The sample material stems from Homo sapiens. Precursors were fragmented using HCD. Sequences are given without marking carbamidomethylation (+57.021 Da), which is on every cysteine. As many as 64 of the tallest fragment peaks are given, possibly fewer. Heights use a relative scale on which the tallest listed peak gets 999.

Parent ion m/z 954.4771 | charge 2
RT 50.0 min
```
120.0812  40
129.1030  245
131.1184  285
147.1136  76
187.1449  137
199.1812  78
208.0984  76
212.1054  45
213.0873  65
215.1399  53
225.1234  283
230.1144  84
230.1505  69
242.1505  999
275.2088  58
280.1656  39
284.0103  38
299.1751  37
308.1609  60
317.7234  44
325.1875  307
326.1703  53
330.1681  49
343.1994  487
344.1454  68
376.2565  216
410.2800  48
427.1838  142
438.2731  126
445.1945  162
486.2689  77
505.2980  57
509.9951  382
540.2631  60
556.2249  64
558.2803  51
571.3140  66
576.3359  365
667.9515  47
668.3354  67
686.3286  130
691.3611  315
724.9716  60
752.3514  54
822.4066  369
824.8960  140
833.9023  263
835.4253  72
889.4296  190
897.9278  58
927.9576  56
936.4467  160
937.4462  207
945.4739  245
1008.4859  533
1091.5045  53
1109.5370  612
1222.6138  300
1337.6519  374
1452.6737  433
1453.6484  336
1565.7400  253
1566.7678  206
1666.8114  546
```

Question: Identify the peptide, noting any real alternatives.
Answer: IQTLDDLTWMDAETKK [high]

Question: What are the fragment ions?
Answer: y1-H2O = 129.1030, y1 = 147.1136, int(TL-CO) = 187.1449, int(QT-H2O) = 212.1054, int(TL) = 215.1399, b2-NH3 = 225.1234, int(QT) = 230.1144, int(TK) = 230.1505, b2 = 242.1505, y2 = 275.2088, b3-H2O = 325.1875, b3-NH3 = 326.1703, int(TLD) = 330.1681, b3 = 343.1994, int(LDD) = 344.1454, y3 = 376.2565, b4-H2O = 438.2731, int(TLDD) = 445.1945, y4 = 505.2980, b5 = 571.3140, y5 = 576.3359, b6-H2O = 668.3354, b6 = 686.3286, y6 = 691.3611, y7 = 822.4066, y14-H2O²⁺ = 824.8960, y14²⁺ = 833.9023, y15-NH3²⁺ = 889.4296, y15²⁺ = 897.9278, parent-H2O²⁺ = 945.4739, y8 = 1008.4859, y9-H2O = 1091.5045, y9 = 1109.5370, y10 = 1222.6138, y11 = 1337.6519, y12 = 1452.6737, y13 = 1565.7400, y14 = 1666.8114

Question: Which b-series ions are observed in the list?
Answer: b2, b3, b5 and b6.

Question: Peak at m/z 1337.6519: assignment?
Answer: The ion at m/z 1337.6519 is y11, corresponding to the last 11 residues (DLTWMDAETKK), charge 1+.

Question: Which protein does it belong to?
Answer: Neprilysin (MME, P08473), residues 452 to 467.